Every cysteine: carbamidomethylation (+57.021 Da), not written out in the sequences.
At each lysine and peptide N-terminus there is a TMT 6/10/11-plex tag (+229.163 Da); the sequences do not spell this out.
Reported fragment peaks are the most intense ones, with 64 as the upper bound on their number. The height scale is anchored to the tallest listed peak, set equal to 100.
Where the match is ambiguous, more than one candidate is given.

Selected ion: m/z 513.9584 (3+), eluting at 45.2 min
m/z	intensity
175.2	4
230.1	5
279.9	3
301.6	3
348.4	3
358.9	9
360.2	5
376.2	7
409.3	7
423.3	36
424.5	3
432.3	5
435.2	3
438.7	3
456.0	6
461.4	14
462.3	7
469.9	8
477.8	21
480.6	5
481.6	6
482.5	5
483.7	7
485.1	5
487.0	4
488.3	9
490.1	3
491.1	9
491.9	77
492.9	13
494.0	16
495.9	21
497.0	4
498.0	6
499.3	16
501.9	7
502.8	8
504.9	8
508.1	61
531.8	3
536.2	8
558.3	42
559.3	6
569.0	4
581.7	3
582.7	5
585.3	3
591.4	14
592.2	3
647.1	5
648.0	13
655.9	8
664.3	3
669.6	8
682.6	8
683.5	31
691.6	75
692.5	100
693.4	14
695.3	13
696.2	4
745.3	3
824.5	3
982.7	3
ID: EKEHPTGGAR (prob. 99%)
PTMs: only the fixed ones | Elemental formula: C60[13C]8H112N18[15N]2O20 | Monoisotopic mass: 1538.8571 Da | Protein: Nuclear mitotic apparatus protein 1 (Numa1, F1LW91) | Organism: Rattus norvegicus | Neutral mass: 1538.853 Da
Identified fragments: 175.2 is y1, 461.4 is y5, 558.3 is y6, 695.3 is y7, 348.4 is y7^2, 824.5 is y8, 591.4 is y9^2, 358.9 is b2^2, 423.3 is b3^2, 982.7 is b4, 491.9 is b4^2, 648.0 is b8^2, 683.5 is b9^2, 508.1 is precursor-H2O^3, 559.3 is y6+i, 696.2 is y7+i

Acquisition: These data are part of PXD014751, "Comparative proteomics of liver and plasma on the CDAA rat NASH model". Derived from Rattus norvegicus. Enzymatic digestion was performed using trypsin. Spectra were recorded on Orbitrap Fusion Lumos using CID fragmentation. MS2 resolution: low (0.5 m/z tolerance).